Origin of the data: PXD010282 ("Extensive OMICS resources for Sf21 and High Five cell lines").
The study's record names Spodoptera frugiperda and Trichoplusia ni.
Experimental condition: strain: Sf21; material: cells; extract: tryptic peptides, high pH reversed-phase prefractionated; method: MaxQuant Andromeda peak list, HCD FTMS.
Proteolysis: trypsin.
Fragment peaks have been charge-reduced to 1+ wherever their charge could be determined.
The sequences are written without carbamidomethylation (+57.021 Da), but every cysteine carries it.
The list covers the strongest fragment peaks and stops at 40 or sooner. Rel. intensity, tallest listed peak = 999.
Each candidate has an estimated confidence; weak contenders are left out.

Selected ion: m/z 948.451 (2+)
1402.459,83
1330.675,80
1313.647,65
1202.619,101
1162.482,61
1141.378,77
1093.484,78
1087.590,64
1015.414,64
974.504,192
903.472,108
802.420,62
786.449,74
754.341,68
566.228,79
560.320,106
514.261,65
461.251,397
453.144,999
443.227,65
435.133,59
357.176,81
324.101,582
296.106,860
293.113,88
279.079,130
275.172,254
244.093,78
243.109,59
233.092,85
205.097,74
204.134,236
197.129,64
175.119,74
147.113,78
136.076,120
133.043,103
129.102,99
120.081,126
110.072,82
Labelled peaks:
147.113  y1 +K
204.134  y2 +G
275.172  y3 +A
461.251  y4 +W
560.320  y5 +V
802.420  y7 +NQ
903.472  y8 +T
974.504  y9 +A
1087.590  y10 +I
1202.619  y11 +D
1330.675  y12 +Q
324.101  b2 +CY
453.144  b3 +E
566.228  b4 +I
129.102  y1-H2O
1313.647  y12-NH3
435.133  b3-H2O
133.043  a1
296.106  a2
243.109  int NQ
244.093  int QD
293.113  int YE
357.176  int IQD
443.227  int TNQV
136.076  immonium Y
Possible peptides:
  CYEIQDIATNQVWAGK (confidence 0.99)
Mods: only the fixed ones; Formula: C83H126N22O27S; Theoretical neutral mass: 1894.8883 Da; Measured neutral mass: 1894.887 Da